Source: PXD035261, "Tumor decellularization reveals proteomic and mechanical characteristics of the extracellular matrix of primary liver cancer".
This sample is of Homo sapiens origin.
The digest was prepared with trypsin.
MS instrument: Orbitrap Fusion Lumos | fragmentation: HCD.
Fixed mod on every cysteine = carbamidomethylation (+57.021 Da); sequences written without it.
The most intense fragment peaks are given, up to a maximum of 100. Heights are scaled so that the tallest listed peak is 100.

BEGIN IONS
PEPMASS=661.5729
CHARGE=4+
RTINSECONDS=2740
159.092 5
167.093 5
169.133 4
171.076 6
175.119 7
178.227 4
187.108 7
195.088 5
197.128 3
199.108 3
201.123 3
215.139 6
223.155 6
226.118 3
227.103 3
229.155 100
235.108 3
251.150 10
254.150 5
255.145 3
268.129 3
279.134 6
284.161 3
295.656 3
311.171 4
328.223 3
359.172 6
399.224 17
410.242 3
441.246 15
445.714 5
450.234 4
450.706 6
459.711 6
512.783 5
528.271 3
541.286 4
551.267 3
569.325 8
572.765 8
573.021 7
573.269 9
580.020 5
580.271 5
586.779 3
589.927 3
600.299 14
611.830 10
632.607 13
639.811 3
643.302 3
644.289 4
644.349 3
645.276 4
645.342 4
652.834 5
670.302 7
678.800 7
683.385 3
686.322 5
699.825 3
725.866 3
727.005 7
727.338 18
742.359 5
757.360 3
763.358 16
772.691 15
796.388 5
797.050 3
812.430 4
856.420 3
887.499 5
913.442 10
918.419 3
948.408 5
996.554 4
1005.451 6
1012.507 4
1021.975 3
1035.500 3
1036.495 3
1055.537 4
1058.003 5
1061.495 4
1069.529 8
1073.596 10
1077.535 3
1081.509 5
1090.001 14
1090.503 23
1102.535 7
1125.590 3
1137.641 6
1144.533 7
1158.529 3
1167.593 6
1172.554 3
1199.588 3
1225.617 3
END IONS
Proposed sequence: HGSKPM[Oxidation]YTPEPDICHELLGHVPL
Match confidence: 0.60
Close rivals: HGSKP[Oxidation]MYTPEPDICHELLGHVPL (prob. 0.15)
Ions assigned under the best match: 229.155 y2, 328.223 y3, 644.349 y11²⁺, 195.088 b2, 918.419 b8, 459.711 b8²⁺, 572.765 b10²⁺, 678.800 b12²⁺, 948.408 b16²⁺, 632.607 b16³⁺, 670.302 b17³⁺, 1061.495 b18²⁺, 1090.001 b19²⁺, 727.005 b19³⁺, 1158.529 b20²⁺, 772.691 b20³⁺, 450.706 b8-H2O²⁺, 167.093 a2, 573.269 b10²⁺+i, 727.338 b19³⁺+i, 1090.503 b19²⁺+i